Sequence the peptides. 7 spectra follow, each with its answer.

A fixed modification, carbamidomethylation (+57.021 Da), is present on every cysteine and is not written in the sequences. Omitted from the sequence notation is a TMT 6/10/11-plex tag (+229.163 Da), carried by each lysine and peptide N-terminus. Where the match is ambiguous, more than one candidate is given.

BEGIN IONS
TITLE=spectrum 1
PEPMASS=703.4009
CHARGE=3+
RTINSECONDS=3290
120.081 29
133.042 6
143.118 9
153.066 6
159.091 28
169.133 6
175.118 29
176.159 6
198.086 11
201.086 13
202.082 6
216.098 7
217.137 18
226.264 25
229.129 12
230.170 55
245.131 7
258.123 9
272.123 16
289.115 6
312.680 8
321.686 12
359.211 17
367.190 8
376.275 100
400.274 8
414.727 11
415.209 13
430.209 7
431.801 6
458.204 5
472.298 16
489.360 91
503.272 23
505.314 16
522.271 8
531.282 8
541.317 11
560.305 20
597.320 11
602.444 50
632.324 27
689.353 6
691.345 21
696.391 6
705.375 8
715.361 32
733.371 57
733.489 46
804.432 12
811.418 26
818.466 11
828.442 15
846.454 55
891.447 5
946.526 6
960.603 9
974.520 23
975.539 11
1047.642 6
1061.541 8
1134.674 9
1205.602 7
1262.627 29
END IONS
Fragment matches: 376.275: y1 | 489.360: y2 | 602.444: y3 | 733.489: y4 | 960.603: y7 | 1047.642: y8 | 1134.674: y9 | 359.211: b1 | 472.298: b2 | 632.324: b3 | 733.371: b4 | 846.454: b5 | 974.520: b6 | 1061.541: b7 | 1205.602: b9 | 1262.627: b10 | 715.361: b4-H2O | 828.442: b5-H2O | 705.375: a4 | 818.466: a5 | 946.526: a6 | 198.086: int QS-H2O | 202.082: int SGG | 216.098: int QS | 217.137: int IM-CO | 245.131: int IM | 289.115: int SSGG | 133.042: immonium C(cam) | 230.170: intact tag
Hits:
- EICTIQSSGGIMLLK, 99%
PTMs: only the fixed ones; Error: +1.0 ppm; Taxon: Homo sapiens; Order not shown by the fragments: none

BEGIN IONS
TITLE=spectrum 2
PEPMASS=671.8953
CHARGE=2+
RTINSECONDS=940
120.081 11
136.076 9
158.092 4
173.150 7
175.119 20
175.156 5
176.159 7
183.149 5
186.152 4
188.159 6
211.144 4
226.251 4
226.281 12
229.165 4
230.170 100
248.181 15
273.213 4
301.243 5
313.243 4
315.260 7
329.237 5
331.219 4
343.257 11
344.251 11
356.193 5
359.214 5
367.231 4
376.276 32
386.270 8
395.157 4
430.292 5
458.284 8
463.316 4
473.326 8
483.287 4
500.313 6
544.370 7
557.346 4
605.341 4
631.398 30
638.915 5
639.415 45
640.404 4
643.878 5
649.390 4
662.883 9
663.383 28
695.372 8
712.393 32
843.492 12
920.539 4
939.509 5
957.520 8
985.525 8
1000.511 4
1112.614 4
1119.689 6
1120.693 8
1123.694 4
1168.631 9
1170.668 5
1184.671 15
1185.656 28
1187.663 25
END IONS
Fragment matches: 376.276: y1 | 544.370: y3 | 631.398: y4 | 957.520: y7 | 386.270: b1 | 500.313: b2 | 712.393: b4 | 939.509: y7-H2O | 483.287: b2-NH3 | 695.372: b4-NH3 | 662.883: precursor-H2O(2+) | 663.383: precursor-NH3(2+) | 230.170: intact tag
Hits:
- RNPDSPAK, 90%
PTMs: only the fixed ones; Error: -0.7 ppm; Taxon: Homo sapiens; Order not shown by the fragments: P3-D4, P6-A7

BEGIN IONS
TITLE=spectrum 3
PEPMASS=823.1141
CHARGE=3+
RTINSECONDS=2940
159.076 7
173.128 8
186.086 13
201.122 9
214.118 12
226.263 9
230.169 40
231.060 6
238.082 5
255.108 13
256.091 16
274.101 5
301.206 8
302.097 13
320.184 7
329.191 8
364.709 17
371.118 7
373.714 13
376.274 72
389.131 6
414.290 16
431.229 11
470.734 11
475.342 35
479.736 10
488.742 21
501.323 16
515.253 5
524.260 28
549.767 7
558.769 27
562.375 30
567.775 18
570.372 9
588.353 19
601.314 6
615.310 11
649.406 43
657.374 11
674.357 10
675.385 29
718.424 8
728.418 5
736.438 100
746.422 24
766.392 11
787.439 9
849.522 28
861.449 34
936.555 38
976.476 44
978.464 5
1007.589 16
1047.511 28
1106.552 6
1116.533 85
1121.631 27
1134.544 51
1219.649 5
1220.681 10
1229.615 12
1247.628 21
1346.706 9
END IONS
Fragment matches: 376.274: y1 | 475.342: y2 | 562.375: y3 | 649.406: y4 | 736.438: y5 | 849.522: y6 | 936.555: y7 | 1007.589: y8 | 1121.631: y9 | 301.206: b1 | 414.290: b2 | 501.323: b3 | 588.353: b4 | 675.385: b5 | 746.422: b6 | 861.449: b7 | 976.476: b8 | 1047.511: b9 | 1134.544: b10 | 1247.628: b11 | 1346.706: b12 | 718.424: y5-H2O | 657.374: b5-H2O | 728.418: b6-H2O | 1116.533: b10-H2O | 1229.615: b11-H2O | 1106.552: a10 | 159.076: int SA | 173.128: int LS-CO | 186.086: int NA | 201.122: int LS | 214.118: int VN | 231.060: int DD | 256.091: int SAD-H2O | 274.101: int SAD | 302.097: int ADD | 389.131: int SADD | 230.169: intact tag
Hits:
- ALSSSADDASLVNASISSSVK, 99%
PTMs: only the fixed ones; Error: -0.6 ppm; Taxon: Homo sapiens; Order not shown by the fragments: none

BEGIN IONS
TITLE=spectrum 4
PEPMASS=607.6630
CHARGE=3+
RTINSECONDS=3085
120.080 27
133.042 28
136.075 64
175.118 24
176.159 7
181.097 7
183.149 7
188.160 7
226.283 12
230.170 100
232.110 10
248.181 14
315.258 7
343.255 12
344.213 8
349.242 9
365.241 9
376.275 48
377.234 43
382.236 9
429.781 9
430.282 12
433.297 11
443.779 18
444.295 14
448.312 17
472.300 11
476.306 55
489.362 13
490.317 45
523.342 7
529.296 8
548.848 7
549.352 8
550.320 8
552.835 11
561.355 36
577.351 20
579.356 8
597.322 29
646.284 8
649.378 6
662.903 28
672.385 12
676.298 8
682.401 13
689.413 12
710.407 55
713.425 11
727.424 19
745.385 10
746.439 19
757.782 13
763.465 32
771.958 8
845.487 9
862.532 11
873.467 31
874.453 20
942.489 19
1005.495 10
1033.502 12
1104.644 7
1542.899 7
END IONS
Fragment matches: 376.275: y1 | 433.297: y2 | 490.317: y3 | 561.355: y4 | 689.413: y5 | 377.234: b1 | 597.322: b3 | 710.407: b4 | 873.467: b5 | 1033.502: b6 | 672.385: y5-NH3 | 349.242: a1 | 120.080: immonium F | 133.042: immonium C(cam) | 136.075: immonium Y | 230.170: intact tag
Hits:
- FYGLYCVQAGGK, 99%
PTMs: only the fixed ones; Error: -1.4 ppm; Taxon: Homo sapiens; Order not shown by the fragments: Y2-G3

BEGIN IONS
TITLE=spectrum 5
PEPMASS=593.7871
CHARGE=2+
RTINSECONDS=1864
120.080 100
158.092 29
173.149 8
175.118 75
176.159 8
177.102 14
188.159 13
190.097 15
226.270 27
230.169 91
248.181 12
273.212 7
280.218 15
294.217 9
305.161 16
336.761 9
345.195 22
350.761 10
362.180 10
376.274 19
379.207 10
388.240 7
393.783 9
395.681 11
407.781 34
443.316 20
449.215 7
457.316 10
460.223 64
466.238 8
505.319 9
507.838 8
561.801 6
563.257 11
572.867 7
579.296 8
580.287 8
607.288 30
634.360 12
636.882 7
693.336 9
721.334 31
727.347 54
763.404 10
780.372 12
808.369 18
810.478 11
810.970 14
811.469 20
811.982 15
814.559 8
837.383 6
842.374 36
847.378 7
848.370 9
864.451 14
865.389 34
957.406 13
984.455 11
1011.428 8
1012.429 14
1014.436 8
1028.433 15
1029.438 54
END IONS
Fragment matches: 175.118: y1 | 379.207: y3 | 466.238: y4 | 580.287: y5 | 727.347: y6 | 842.374: y7 | 345.195: b1 | 460.223: b2 | 607.288: b3 | 721.334: b4 | 808.369: b5 | 865.389: b6 | 158.092: y1-NH3 | 305.161: y2-NH3 | 362.180: y3-NH3 | 449.215: y4-NH3 | 563.257: y5-NH3 | 847.378: b6-H2O | 848.370: b6-NH3 | 579.296: a3 | 693.336: a4 | 780.372: a5 | 120.080: immonium F | 230.169: intact tag
Hits:
- DDFNSGFR, 99%
PTMs: only the fixed ones; Error: -1.8 ppm; Taxon: Homo sapiens; Order not shown by the fragments: none

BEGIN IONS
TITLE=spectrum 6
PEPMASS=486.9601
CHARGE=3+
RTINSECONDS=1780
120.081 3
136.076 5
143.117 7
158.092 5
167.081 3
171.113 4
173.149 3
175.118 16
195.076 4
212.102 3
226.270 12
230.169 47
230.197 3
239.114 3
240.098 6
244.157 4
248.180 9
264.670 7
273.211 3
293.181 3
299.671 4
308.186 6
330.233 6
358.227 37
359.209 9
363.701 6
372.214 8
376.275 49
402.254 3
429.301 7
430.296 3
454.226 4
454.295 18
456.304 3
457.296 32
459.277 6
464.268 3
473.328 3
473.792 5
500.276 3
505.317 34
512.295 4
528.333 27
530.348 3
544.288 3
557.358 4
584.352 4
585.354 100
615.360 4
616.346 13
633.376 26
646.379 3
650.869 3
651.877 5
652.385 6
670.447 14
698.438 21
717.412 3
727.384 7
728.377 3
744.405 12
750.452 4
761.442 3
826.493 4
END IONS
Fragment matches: 376.275: y1 | 505.317: y2 | 633.376: y3 | 358.227: b1 | 457.296: b2 | 528.333: b3 | 585.354: b4 | 698.438: b5 | 826.493: b6 | 244.157: y2-H2O(2+) | 615.360: y3-H2O | 616.346: y3-NH3 | 308.186: y3-H2O(2+) | 744.405: y4-NH3 | 372.214: y4-H2O(2+) | 330.233: a1 | 429.301: a2 | 557.358: a4 | 670.447: a5 | 143.117: int VA-CO | 171.113: int VA | 230.169: intact tag
Hits:
- QVAGLQQEK, 99%
PTMs: only the fixed ones; Error: -1.6 ppm; Taxon: Homo sapiens; Order not shown by the fragments: none

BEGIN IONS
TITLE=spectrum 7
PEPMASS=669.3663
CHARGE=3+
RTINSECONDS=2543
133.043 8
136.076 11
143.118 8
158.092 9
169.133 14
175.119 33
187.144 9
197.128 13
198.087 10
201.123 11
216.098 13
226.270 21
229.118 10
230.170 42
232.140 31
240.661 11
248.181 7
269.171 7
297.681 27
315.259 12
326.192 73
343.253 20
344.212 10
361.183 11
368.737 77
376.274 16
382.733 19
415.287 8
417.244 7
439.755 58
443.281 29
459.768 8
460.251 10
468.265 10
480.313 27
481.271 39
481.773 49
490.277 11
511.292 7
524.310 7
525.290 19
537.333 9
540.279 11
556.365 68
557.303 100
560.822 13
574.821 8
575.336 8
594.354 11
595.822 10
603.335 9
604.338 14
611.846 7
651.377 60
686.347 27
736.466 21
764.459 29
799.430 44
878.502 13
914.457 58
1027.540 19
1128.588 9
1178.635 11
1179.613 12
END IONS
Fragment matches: 175.119: y1 | 232.140: y2 | 361.183: y3 | 460.251: y4 | 557.303: y5 | 686.347: y6 | 799.430: y7 | 914.457: y8 | 1027.540: y9 | 1128.588: y10 | 343.253: b1 | 480.313: b2 | 240.661: b2(2+) | 537.333: b3 | 269.171: b3(2+) | 594.354: b4 | 297.681: b4(2+) | 651.377: b5 | 326.192: b5(2+) | 764.459: b6 | 382.733: b6(2+) | 878.502: b7 | 439.755: b7(2+) | 490.277: b8(2+) | 604.338: b10(2+) | 158.092: y1-NH3 | 540.279: y5-NH3 | 481.271: b8-H2O(2+) | 595.822: b10-NH3(2+) | 315.259: a1 | 736.466: a6 | 169.133: int PV-CO | 197.128: int PV | 198.087: int NT-H2O | 201.123: int LD-CO | 216.098: int NT | 229.118: int LD | 230.170: intact tag
Hits:
- IHGGGINTLDIEPVEGR, 99%
PTMs: only the fixed ones; Error: -1.2 ppm; Taxon: Homo sapiens; Order not shown by the fragments: none

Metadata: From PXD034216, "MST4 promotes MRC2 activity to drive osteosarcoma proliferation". In terms of species, the sample is from Homo sapiens. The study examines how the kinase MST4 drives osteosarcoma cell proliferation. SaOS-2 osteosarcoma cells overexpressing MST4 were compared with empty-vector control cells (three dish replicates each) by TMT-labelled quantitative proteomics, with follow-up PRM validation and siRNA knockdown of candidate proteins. Sample conditions: strain: SaOS-2; material: osteosarcoma cells; tmt mix: MST4 overexpression and empty vector control, three replicates each. The protease here was trypsin. The spectra come from Orbitrap Fusion, and fragmentation was by HCD.